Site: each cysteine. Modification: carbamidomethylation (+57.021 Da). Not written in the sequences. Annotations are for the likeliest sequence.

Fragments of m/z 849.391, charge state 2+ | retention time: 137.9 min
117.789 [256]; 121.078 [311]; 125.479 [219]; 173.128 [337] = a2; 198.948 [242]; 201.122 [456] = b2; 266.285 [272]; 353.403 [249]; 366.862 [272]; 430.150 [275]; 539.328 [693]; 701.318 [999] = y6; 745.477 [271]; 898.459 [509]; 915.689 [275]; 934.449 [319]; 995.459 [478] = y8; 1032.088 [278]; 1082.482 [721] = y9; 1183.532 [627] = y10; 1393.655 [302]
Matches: {"SLENATSFFPDEQGR": "90%"}
Molecular formula: C73H108N20O27
Calculated mass: 1696.7693 Da
Bonds covered: 5 of 14
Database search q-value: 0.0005
From protein: Uncharacterized protein (LOC112287751, A0A2K1JZT3)
Location: 418-432
Organism: Physcomitrium patens

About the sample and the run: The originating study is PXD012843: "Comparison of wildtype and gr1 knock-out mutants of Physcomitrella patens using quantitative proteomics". Material from Physcomitrium patens was analysed. Experimental condition: material: protonema; treatment: high light; time: 1 h; mixed genotypes: wild type background (plastid roGFP2 sensor line) and gr1 knockout. Proteolysis: trypsin. Measured on Q Exactive (HCD).